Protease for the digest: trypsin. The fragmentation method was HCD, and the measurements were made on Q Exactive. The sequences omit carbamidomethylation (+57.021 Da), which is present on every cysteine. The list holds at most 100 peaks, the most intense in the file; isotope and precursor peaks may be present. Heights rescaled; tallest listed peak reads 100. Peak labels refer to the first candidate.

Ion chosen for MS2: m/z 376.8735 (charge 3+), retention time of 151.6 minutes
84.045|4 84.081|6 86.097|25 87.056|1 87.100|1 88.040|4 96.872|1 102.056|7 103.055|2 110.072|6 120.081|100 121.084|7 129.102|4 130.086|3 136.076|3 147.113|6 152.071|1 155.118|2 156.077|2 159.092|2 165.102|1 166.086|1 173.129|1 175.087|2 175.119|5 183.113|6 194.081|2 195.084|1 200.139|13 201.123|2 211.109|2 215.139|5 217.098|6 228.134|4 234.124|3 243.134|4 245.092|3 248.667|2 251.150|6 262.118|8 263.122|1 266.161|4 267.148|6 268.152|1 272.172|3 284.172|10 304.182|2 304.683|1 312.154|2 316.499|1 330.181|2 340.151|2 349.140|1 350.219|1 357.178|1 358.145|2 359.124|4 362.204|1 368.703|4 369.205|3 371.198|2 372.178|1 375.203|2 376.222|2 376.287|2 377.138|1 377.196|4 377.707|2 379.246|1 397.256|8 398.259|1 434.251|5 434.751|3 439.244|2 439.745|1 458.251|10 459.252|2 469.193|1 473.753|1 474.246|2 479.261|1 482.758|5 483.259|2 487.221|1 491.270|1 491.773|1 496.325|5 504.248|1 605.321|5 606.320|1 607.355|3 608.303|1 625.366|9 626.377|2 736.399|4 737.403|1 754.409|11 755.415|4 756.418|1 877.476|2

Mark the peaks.
Imm-E-H2O = 84.045, Imm-K-NH3 = 84.081, Imm-L/I = 86.097, Imm-N = 87.056, Imm-L/I isotope = 87.100, Imm-E = 102.056, Imm-H = 110.072, Imm-F = 120.081, Imm-F isotope = 121.084, y_1-H2O = 129.102, y_1-NH3 = 130.086, y_1 = 147.113, NL-CO internal = 200.139, LE-CO internal = 215.139, NL internal = 228.134, a_2 = 234.124, LE internal = 243.134, b_2-NH3 = 245.092, y_4^2 = 248.667, LH internal = 251.150, b_2 = 262.118, b_2 isotope = 263.122, y_2-H2O = 266.161, y_2-NH3 = 267.148, y_2-NH3 isotope = 268.152, y_2 = 284.172, y_5-H2O^2 = 304.182, y_5-H2O^2 isotope = 304.683, VLH internal = 350.219, NLE internal = 357.178, y_6-H2O^2 = 368.703, y_6-H2O^2 isotope = 369.205, p-NH3^3 = 371.198, LEE internal = 372.178, b_3 = 375.203, y_3-H2O = 379.246, y_3 = 397.256, y_3 isotope = 398.259, y_7^2 = 434.251, y_7^2 isotope = 434.751, EVLH internal = 479.261, y_8-NH3^2 = 482.758, y_8-NH3^2 isotope = 483.259, b_4-NH3 = 487.221, y_8^2 = 491.270, y_8^2 isotope = 491.773, y_4 = 496.325, b_4 = 504.248, y_5-H2O = 607.355, y_5 = 625.366, y_6-H2O = 736.399, y_6-H2O isotope = 737.403, y_6 = 754.409, y_6 isotope = 755.415, y_6 2nd isotope = 756.418

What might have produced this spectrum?
1. FNLEEVLHK (prob. 99%)

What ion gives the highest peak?
The peak at m/z 120.081 is assigned to Imm-F, which represents the immonium ion of phenylalanine.

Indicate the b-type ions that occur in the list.
b2, b3 and b4.

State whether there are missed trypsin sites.
No.

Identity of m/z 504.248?
The ion at m/z 504.248 is b_4, corresponding to the first 4 residues (FNLE), charge 1+.